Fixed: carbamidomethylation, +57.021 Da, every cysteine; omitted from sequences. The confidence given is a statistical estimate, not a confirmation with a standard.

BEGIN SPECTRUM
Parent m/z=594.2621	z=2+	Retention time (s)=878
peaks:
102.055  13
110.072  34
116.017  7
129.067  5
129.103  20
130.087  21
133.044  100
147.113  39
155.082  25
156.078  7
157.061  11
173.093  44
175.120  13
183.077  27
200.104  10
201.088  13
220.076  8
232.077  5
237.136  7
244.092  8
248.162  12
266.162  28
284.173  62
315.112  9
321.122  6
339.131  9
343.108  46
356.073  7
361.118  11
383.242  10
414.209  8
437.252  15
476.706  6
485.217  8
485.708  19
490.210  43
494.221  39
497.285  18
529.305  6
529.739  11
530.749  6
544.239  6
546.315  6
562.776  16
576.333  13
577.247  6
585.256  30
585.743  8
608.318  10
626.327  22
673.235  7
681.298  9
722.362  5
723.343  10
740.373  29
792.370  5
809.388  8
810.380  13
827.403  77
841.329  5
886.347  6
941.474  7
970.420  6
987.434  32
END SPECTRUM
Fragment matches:
* 147.113 = y1
* 284.173 = y2
* 383.242 = y3
* 497.285 = y4
* 626.327 = y5
* 740.373 = y6
* 827.403 = y7
* 414.209 = y7(2+)
* 987.434 = y8
* 494.221 = y8(2+)
* 529.739 = y9(2+)
* 201.088 = b2
* 361.118 = b3
* 129.103 = y1-H2O
* 130.087 = y1-NH3
* 266.162 = y2-H2O
* 608.318 = y5-H2O
* 722.362 = y6-H2O
* 723.343 = y6-NH3
* 809.388 = y7-H2O
* 810.380 = y7-NH3
* 485.217 = y8-H2O(2+)
* 485.708 = y8-NH3(2+)
* 183.077 = b2-H2O
* 343.108 = b3-H2O
* 886.347 = b8-H2O
* 102.055 = a1
* 173.093 = a2
* 585.256 = p-H2O(2+)
* 585.743 = p-NH3(2+)
* 232.077 = internal-AC
* 237.136 = internal-VH
* 244.092 = internal-NE
* 110.072 = Imm-H
* 133.044 = Imm-C(cam)
Peptide: EACSNENVHK (firm)
Molecular formula: C46H74N16O19S; Mass error: +5.0 ppm; Source protein: RNA-binding protein FXR2 (FXR2, P51116); Residues: 149-158; Organism: Homo sapiens; Order not shown by the fragments: none

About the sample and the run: The sample was taken from Homo sapiens. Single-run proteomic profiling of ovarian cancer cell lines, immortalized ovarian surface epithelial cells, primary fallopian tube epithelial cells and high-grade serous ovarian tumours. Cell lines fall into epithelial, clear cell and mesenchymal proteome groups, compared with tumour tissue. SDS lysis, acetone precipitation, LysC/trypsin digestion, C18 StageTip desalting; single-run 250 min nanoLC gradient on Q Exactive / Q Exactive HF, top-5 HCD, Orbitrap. Experimental condition: material: cell line; strain: A2780. Digestion protease: trypsin. Fragmentation method: HCD.